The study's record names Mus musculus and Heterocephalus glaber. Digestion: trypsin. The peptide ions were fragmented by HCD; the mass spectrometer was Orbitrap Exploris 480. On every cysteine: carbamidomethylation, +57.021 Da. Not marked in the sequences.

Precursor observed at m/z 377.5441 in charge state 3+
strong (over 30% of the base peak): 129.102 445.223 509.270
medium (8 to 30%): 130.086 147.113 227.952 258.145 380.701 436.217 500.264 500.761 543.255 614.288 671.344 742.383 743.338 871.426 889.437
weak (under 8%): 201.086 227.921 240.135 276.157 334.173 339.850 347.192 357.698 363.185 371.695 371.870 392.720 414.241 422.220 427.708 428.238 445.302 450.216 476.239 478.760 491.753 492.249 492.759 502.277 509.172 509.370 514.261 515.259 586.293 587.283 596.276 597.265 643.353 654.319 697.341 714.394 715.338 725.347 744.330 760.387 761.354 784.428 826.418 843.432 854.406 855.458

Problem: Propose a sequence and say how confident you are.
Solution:
#1 LKERQEAEK (confidence 99%)

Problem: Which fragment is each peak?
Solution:
mz,ion
509.270,y8++
129.102,y1-H2O
445.223,y7++
147.113,y1
871.426,y7-H2O
130.086,y1-NH3
436.217,y7-H2O++
500.761,y8-NH3++
543.255,internal-ERQE
258.145,y2-H2O
889.437,y7
380.701,y6++
742.383,y6-H2O
500.264,y8-H2O++
371.695,y6-H2O++
347.192,y3
276.157,y2
428.238,b7++
339.850,y8+++
492.759,b8++
392.720,b6++
371.870,parent-NH3+++
784.428,b6
476.239,y4
201.086,internal-EA